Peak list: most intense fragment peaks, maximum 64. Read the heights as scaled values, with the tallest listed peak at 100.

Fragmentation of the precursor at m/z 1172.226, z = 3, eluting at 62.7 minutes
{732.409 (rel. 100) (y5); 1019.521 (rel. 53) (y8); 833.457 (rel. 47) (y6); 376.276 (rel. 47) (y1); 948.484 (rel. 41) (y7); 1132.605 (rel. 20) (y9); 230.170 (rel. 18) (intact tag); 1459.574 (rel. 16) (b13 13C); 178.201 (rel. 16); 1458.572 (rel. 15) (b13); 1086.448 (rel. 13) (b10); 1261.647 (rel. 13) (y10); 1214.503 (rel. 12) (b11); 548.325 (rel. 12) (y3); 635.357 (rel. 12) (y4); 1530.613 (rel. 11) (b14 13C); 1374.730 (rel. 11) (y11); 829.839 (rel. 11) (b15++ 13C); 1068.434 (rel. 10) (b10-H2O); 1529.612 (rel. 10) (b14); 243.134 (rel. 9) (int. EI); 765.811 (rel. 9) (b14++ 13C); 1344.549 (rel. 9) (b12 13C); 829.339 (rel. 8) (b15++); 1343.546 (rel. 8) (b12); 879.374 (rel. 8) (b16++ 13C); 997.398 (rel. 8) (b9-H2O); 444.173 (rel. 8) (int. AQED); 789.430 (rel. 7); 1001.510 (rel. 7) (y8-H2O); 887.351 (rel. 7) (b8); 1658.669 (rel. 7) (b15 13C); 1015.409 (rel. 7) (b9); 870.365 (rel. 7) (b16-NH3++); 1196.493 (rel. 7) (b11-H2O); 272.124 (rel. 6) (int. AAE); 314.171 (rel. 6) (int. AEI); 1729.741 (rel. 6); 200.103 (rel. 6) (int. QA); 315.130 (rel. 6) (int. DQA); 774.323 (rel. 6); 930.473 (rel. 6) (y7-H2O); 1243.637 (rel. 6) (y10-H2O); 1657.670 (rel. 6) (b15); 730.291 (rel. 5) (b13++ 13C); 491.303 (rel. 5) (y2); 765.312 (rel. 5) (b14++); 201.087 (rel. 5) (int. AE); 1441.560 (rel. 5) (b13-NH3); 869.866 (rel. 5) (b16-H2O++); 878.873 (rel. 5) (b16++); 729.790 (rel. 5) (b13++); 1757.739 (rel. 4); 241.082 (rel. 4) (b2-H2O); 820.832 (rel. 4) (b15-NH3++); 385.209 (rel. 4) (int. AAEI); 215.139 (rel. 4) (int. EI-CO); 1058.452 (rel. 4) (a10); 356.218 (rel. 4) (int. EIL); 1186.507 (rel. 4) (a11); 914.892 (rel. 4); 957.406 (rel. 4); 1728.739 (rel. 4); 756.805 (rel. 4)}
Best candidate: EEGGENRDQAQEDAQVAAEILEIADTPSGDK(+229.16) 0.99
Formula: C141[13C]4H233N40[15N]O60
Intensity explained: 93%
Bond coverage: 20 of 30
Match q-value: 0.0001
Measured neutral mass: 3513.656 Da
Residues the ladder does not order: E1-D8, A17-I20

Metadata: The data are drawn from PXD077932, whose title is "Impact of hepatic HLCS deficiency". The sample originates from Mus musculus. The sample: run type: fraction series; material: liver; genotype: Hlcs floxed; time: 24 h fasted; tmt mix: eGFP-injected control and iCre-injected Hlcs liver knockout; fraction: 2. Digestion was done with trypsin. Spectra were recorded on Orbitrap Fusion Lumos using HCD fragmentation.